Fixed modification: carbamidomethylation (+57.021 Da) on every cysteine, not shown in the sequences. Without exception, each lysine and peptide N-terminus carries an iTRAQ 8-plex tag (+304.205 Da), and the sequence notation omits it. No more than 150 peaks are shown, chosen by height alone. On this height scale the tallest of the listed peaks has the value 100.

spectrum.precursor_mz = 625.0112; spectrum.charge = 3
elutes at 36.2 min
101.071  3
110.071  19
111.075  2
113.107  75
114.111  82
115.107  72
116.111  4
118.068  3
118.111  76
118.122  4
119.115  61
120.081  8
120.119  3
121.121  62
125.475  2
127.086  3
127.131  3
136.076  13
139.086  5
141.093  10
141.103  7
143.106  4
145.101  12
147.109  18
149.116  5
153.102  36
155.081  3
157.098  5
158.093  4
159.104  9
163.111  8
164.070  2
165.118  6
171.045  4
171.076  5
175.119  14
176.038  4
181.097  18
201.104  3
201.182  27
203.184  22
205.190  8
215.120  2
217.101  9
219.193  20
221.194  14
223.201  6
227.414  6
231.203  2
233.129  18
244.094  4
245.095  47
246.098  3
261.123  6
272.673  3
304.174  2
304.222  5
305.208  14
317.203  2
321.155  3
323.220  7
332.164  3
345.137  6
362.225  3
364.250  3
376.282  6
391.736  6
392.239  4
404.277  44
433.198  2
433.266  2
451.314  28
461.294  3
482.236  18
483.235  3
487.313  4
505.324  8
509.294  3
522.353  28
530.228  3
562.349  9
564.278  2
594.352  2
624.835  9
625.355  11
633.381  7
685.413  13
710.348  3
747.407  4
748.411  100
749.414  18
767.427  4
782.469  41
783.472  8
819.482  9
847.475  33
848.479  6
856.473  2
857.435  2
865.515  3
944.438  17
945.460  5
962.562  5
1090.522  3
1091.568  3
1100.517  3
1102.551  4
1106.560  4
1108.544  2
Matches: {"VTGADVPM(+15.99)PYAK": "99%"}
Modifications: oxidation on M8
Chemical formula: C70[13C]14H137N19[15N]2O24S
Bonds covered: 10 of 11
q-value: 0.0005
Measured neutral mass: 1872.012 Da
Residues whose order the peaks leave open: P7-M8
Annotation: y(1) +K (451.31) | y(2) +A (522.35) | y(3) +Y (685.41) | y(4) +P (782.47) | y(4)²⁺ (391.74) | b(1) +V (404.28) | b(2) +T (505.32) | b(3) +G (562.35) | b(4) +A (633.38) | b(5) +D (748.41) | b(6) +V (847.48) | b(8) +PM(+15.99) (1091.57) | b(2)-H2O (487.31) | a(1) (376.28) | a(6) (819.48) | int TGAD (345.14) | immonium Y (136.08) | cleaved tag (305.21) | reporter ion (113.11) | reporter ion (114.11) | reporter ion (115.11) | reporter ion (116.11) | reporter ion (118.11) | reporter ion (118.12) | reporter ion (119.12) | reporter ion (120.12) | reporter ion (121.12) | y(4)²⁺ M+1 (392.24) | b(5) M+1 (749.41) | y(4) M+1 (783.47) | b(6) M+1 (848.48)

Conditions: The sample originates from Capra hircus. Recorded for this sample: strain: Anhui white goat; material: ovary; itraq mix: prepubertal and pubertal ovaries. Cleaved with trypsin. MS used: Q Exactive HF.